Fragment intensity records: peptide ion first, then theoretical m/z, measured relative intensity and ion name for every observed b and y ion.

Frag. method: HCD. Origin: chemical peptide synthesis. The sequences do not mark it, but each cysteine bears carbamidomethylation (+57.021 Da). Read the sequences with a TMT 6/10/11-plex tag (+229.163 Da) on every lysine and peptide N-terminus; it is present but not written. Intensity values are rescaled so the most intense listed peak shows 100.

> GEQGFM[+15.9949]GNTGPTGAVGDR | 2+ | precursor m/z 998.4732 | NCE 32
175.119 (100) y1
347.167 (20) y3
416.234 (60) b2
544.293 (40) b3
574.294 (20) y6
601.314 (20) b4
748.383 (40) b5
829.416 (40) y9
930.464 (20) y10
1101.528 (40) y12

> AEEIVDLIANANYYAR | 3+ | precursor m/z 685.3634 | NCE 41
175.119 (17) y1
246.156 (4) y2
301.207 (6) b1
409.219 (5) y3
430.250 (7) b2
559.292 (53) b3
572.283 (6) y4
672.377 (53) b4
686.326 (10) y5
757.363 (8) y6
771.445 (13) b5
871.406 (23) y7
886.472 (100) b6
942.443 (33) y8
999.556 (16) b7
1055.527 (8) y9

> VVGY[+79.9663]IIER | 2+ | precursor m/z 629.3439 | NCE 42
175.119 (100) y1
304.162 (27) y2
329.239 (50) b1
417.246 (6) y3
428.307 (21) b2
485.328 (30) b3
530.330 (3) y4
728.358 (28) b4
830.381 (3) y6
841.442 (8) b5
929.449 (4) y7
954.526 (1) b6

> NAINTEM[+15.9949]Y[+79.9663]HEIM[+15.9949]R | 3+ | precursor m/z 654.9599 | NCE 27
175.119 (45) y1
322.154 (23) y2
351.174 (27) y5^2
415.250 (15) b2
435.238 (28) y3
472.688 (24) y6^2
528.334 (48) b3
546.206 (100) y7^2
564.281 (35) y4
610.727 (25) y8^2
642.377 (70) b4
661.251 (39) y9^2
700.299 (31) b9^2
701.340 (46) y5
743.425 (31) b5
764.821 (44) b10^2
821.363 (45) b11^2
872.468 (43) b6
894.880 (40) b12^2
944.370 (17) y6
1091.405 (17) y7

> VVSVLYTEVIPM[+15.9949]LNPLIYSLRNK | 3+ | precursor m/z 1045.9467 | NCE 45
329.239 (49) b1
376.276 (17) y1
428.307 (41) b2
490.319 (18) y2
515.339 (71) b3
614.407 (88) b4
727.492 (100) b5
759.504 (5) y4
890.555 (25) b6
991.603 (13) b7
1009.599 (12) y6
1120.645 (15) b8
1122.683 (9) y7
1235.767 (6) y8
1332.820 (18) y9
1446.863 (10) y10

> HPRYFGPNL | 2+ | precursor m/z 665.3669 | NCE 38
132.102 (2) y1
246.145 (7) y2
343.198 (17) y3
367.229 (92) b1
392.227 (5) b4^2
465.761 (7) b5^2
494.272 (15) b6^2
542.798 (13) b7^2
599.820 (40) b8^2
620.383 (5) b3
710.351 (4) y6
866.452 (3) y7
930.515 (4) b5
963.505 (100) y8
987.536 (13) b6

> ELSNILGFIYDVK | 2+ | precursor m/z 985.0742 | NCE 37
359.213 (63) b1
376.276 (57) y1
472.297 (31) b2
475.344 (100) y2
559.329 (25) b3
590.371 (22) y3
673.372 (71) b4
753.434 (25) y4
786.456 (45) b5
866.518 (12) y5
899.540 (24) b6
956.561 (21) b7
1013.587 (6) y6
1070.608 (21) y7
1103.630 (15) b8
1183.692 (13) y8
1216.714 (7) b9
1296.776 (3) y9
1379.777 (2) b10
1410.819 (2) y10
1494.804 (8) b11
1497.851 (3) y11
1593.873 (2) b12
1610.936 (2) y12

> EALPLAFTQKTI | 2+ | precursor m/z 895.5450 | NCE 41
359.213 (51) b1
430.250 (100) b2
543.334 (65) b3
590.407 (16) y3
640.387 (7) b4
718.466 (8) y4
753.471 (12) b5
819.514 (10) y5
824.508 (10) b6
966.582 (9) y6
971.576 (5) b7
1037.619 (5) y7
1072.624 (4) b8
1247.756 (13) y9